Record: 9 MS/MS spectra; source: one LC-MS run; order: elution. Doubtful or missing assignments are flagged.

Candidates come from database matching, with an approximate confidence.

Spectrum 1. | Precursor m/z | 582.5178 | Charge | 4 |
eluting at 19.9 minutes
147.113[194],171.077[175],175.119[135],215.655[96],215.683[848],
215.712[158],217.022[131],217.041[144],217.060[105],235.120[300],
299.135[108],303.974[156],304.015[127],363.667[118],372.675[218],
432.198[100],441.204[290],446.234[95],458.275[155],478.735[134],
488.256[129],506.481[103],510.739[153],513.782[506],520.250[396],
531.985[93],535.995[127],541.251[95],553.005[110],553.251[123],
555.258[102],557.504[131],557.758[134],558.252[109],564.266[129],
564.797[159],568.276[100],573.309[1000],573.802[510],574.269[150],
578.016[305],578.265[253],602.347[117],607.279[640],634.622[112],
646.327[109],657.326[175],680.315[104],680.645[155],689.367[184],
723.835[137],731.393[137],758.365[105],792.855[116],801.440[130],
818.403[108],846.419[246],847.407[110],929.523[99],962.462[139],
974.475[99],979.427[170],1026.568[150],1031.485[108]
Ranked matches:
  VSTHDQ[Deamidated]ELGHLNNHHSGGGSSR (70%)
  VSTHDQELGHLNN[Deamidated]HHSGGGSSR (5%)
Neutral mass: 2326.042 Da
Peak identities, taking the likeliest candidate: y1 = 175.119, y8-H2O++ = 363.667, y8++ = 372.675, y9-H2O++ = 432.198, y9++ = 441.204, y6 = 520.250, y20++++ = 535.995, b10++ = 553.251, b15+++ = 574.269, precursor-H2O++++ = 578.016, precursor-NH3++++ = 578.265, y7 = 607.279, y13++ = 680.315, y19+++ = 680.645, b13++ = 723.835

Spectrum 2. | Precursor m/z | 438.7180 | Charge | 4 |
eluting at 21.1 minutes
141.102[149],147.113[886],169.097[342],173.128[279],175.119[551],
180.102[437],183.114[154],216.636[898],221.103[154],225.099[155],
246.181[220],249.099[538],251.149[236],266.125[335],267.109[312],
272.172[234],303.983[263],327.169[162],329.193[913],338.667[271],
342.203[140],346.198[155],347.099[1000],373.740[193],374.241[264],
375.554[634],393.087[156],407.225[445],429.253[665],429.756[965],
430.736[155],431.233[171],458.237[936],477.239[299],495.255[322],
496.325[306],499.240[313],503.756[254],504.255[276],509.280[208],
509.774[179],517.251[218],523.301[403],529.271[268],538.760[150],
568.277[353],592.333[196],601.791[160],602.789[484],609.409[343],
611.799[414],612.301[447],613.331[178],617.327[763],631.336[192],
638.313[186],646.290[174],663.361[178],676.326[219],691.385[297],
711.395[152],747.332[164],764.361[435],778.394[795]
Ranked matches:
  AGHSSALRPEESAEGPR picked at isotope +1 (99%)
Matched intensity: 25%
Cleavages seen: 8 of 16
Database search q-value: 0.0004
From protein: Biorientation of chromosomes in cell division 1 like 1 (BOD1L1, A0AAA9T5M5)
Organism: Bos taurus
Neutral mass: 1750.843 Da (M+1 peak)
Peak identities: y1 = 175.119, b3 = 266.125, y2 = 272.172, y3 = 329.193, y4 = 458.237, b10++ = 503.756, b10++ iso1 = 504.255, y5 = 529.271, b11++ = 568.277, b12-H2O++ = 602.789, b12++ = 611.799, y11-NH3++ = 612.301, b13-H2O++ = 638.313

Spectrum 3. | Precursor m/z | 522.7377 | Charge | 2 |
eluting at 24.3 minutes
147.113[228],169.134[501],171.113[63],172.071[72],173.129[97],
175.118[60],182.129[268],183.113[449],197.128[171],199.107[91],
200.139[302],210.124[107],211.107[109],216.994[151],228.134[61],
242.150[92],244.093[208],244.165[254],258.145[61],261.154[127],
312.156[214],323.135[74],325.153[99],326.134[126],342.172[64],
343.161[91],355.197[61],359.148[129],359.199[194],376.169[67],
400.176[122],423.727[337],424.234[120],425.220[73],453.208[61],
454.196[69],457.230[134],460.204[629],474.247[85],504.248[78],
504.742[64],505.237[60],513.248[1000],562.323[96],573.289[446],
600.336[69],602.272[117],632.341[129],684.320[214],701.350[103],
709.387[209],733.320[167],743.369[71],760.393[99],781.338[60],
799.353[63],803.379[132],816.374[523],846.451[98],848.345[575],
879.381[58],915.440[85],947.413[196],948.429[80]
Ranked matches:
  PVDMGGDEPK (99%)
Matched intensity: 23%
Cleavages seen: 6 of 9
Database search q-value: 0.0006
From protein: Nuclear autoantigenic sperm protein (NASP, Q2T9P4)
Organism: Bos taurus
Neutral mass: 1043.461 Da
Peak identities: y1 = 147.113, a2 = 169.134, b2 = 197.128, y2 = 244.165, b3 = 312.156, y3-H2O = 355.197, y6 = 602.272, y7 = 733.320, y8 = 848.345, y9 = 947.413

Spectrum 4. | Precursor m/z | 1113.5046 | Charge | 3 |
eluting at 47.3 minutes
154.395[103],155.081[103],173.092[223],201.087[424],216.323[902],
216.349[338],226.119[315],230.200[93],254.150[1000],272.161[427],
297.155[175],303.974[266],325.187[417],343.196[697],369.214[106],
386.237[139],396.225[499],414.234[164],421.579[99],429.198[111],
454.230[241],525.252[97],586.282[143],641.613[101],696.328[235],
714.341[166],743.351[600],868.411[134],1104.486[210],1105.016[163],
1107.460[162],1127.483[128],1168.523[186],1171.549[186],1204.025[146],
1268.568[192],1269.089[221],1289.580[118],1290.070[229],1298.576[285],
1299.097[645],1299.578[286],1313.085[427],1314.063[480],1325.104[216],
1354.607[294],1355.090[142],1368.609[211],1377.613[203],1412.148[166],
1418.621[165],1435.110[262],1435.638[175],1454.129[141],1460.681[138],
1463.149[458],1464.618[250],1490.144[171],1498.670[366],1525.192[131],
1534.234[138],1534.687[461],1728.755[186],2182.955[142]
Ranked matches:
  ATVAAGDQPADAEMRDEPKN[Deamidated]DVAGGQPQVEAEA (50%)
  ATVAAGDQPADAEMRDEPKNDVAGGQ[Deamidated]PQVEAEA (35%)
From protein: Peptidyl-prolyl cis-trans isomerase FKBP4 (FKBP4, Q9TRY0)
Organism: Bos taurus
Neutral mass: 3337.492 Da
Peak identities, taking the likeliest candidate: b2-H2O = 155.081, b2 = 173.092, y2-H2O = 201.087, int QP = 226.119, b3-H2O = 254.150, b3 = 272.161, int QPA = 297.155, b4-H2O = 325.187, b4 = 343.196, a5 = 386.237, b5-H2O = 396.225, b5 = 414.234, int VEAE = 429.198, int PQVE = 454.230, b7 = 586.282, b8-H2O = 696.328, b8 = 714.341, y7 = 743.351, y21-NH3++ = 1127.483, b23-H2O++ = 1168.523, y22++ = 1171.549, b26-H2O++ = 1289.580, b26-NH3++ = 1290.070, b26++ = 1298.576, y25++ = 1313.085, y14-NH3 = 1368.609, y28-H2O++ = 1454.129, b29++ = 1460.681, y28++ = 1463.149, y29-NH3++ = 1490.144, y29++ = 1498.670, b30++ = 1525.192, b17 = 1728.755

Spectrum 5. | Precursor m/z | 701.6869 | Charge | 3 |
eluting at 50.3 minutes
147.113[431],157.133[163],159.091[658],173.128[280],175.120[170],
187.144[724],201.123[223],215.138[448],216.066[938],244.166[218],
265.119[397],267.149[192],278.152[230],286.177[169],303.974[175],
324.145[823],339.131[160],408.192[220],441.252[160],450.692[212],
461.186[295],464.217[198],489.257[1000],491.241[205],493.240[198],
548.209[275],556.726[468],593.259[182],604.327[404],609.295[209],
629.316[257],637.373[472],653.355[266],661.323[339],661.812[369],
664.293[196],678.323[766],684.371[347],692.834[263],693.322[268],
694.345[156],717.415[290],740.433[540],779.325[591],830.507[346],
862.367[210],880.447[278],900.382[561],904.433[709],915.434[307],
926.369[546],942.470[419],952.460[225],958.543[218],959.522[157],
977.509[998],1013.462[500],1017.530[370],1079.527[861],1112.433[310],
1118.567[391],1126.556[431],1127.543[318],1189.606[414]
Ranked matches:
  AGNREENEILPPDHLN[Deamidated]GVK (60%)
Neutral mass: 2102.039 Da
Peak identities: y1 = 147.113, y3-NH3 = 286.177, b8++ = 450.692, y9++ = 489.257, y8 = 880.447, b8 = 900.382, y9 = 977.509, b9 = 1013.462, b10 = 1126.556

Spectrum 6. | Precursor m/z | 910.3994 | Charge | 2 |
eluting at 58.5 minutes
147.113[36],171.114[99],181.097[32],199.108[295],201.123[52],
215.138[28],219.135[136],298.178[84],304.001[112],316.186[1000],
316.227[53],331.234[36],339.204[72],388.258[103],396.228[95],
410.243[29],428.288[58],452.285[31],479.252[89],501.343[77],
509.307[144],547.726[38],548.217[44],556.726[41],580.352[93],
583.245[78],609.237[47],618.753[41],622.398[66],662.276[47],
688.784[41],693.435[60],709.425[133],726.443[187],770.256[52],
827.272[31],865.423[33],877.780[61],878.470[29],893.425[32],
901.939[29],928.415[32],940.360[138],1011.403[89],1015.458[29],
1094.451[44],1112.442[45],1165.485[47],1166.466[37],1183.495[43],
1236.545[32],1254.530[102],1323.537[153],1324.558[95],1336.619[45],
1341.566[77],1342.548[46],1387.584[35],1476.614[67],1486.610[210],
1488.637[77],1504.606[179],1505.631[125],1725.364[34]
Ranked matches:
  DQNN[Deamidated]HC[Carbamidomethyl]GIATAASYPTV (40%)
  DQN[Deamidated]NHC[Carbamidomethyl]GIATAASYPTV (40%)
  DQ[Deamidated]NNHC[Carbamidomethyl]GIATAASYPTV (20%)
Neutral mass: 1818.784 Da
Peak identities, taking the likeliest candidate: int GI = 171.114, int PT-H2O = 181.097, int PT = 199.108, y2-H2O = 201.123, y2 = 219.135, y3-H2O = 298.178, y3 = 316.186, y4 = 479.252, b10-H2O++ = 547.726, b10-NH3++ = 548.217, b10++ = 556.726, b11-H2O++ = 583.245, b12-H2O++ = 618.753, b13-H2O++ = 662.276, b6 = 770.256, b7 = 827.272, b8 = 940.360, b9 = 1011.403, b10-H2O = 1094.451, b10 = 1112.442, b11-H2O = 1165.485, b11-NH3 = 1166.466, b11 = 1183.495, b12 = 1254.530, b13-H2O = 1323.537, b13 = 1341.566, a14 = 1476.614, b14-H2O = 1486.610, b14 = 1504.606

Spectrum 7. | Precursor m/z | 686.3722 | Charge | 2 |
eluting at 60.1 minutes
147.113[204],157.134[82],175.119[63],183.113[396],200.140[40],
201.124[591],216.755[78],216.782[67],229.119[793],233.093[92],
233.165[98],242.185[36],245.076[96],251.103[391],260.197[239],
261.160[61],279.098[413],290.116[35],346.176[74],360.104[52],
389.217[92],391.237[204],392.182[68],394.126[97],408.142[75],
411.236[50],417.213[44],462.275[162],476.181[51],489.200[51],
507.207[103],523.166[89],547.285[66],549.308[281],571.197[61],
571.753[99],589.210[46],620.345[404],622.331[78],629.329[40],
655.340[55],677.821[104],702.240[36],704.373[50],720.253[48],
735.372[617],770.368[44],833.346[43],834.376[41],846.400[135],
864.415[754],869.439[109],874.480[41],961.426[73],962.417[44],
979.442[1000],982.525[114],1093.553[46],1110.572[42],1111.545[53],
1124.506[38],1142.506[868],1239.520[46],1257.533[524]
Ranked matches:
  IFQLVDHEEIK picked at isotope +1 (90%)
Matched intensity: 12%
Cleavages seen: 8 of 10
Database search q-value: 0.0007
From protein: Crystallin beta-gamma domain containing 3 (CRYBG3, G3MZ11)
Organism: Bos taurus
Neutral mass: 1370.730 Da (M+1 peak)
Peak identities: y1 = 147.113, a2 = 233.165, y2-H2O = 242.185, y2 = 260.197, b2 = 261.160, b3 = 389.217, y9-NH3++ = 547.285, y10++ = 629.329, y5 = 655.340, y6 = 770.368, y7 = 869.439, y8 = 982.525, y9-NH3 = 1093.553, y9 = 1110.572, b9 = 1111.545

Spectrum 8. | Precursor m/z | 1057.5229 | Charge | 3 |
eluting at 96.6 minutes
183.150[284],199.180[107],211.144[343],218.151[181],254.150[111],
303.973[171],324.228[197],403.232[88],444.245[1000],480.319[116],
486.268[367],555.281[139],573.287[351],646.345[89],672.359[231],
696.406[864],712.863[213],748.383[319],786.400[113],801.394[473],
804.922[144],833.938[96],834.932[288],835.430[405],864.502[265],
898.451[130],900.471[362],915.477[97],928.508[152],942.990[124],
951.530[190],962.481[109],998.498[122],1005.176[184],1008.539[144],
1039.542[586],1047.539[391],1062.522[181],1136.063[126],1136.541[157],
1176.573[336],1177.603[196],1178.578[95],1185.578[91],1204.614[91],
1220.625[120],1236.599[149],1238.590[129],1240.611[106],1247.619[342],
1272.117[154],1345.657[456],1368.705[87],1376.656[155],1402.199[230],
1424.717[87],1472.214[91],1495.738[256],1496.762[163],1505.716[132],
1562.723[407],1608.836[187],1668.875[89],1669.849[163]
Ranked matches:
  RSLEPLPASGPDFGALGEEAEFVEVEPEAK (99%)
Matched intensity: 61%
Cleavages seen: 20 of 29
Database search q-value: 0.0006
From protein: Sorting and assembly machinery component 50 homolog (SAMM50, Q2HJ55)
Organism: Bos taurus
Neutral mass: 3169.547 Da
Termini: one end was not made by the enzyme
Peak identities: int PL-CO = 183.150, int PL = 211.144, y2 = 218.151, y4 = 444.245, b4 = 486.268, y5-H2O = 555.281, y5 = 573.287, y6 = 672.359, b6 = 696.406, b14++ = 712.863, b15++ = 748.383, y7 = 801.394, b16++ = 804.922, b8 = 864.502, y8 = 900.471, b9 = 951.530, b19++ = 962.481, b10 = 1008.539, y9 = 1047.539, b21++ = 1062.522, b22++ = 1136.063, y10 = 1176.573, b23++ = 1185.578, b12 = 1220.625, y11 = 1247.619, y12 = 1376.656, b14 = 1424.717, b15 = 1495.738, y13 = 1505.716, y14 = 1562.723, b16 = 1608.836

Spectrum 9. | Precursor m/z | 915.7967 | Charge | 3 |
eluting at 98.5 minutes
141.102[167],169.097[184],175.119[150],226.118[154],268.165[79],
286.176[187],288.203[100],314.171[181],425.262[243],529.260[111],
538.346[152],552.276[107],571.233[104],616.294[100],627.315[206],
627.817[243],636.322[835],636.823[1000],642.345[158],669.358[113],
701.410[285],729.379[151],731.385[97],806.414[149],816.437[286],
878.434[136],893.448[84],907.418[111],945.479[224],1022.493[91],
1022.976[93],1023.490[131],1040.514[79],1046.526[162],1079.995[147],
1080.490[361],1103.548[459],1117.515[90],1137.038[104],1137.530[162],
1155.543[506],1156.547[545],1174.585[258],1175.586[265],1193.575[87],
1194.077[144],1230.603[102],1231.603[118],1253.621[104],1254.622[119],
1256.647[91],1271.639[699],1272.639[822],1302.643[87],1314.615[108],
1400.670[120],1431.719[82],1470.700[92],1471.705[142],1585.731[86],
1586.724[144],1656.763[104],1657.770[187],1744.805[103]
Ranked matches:
  AVEREDVETGLDPLSLLATEC[Carbamidomethyl]IGEK picked at isotope +1 (55%)
  SLHFQATLQEKTEEIRGSLEC[Carbamidomethyl]LR (5%)
Neutral mass: 2744.368 Da (M+1 peak)
Peak identities, taking the likeliest candidate: y8 = 907.418, b12 = 1314.615

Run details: The analysed material came from Bos taurus. Conditions of this sample: material: testes parenchyma. Proteolysis was carried out with trypsin. Tandem mass spectra were obtained on Q Exactive by means of HCD fragmentation.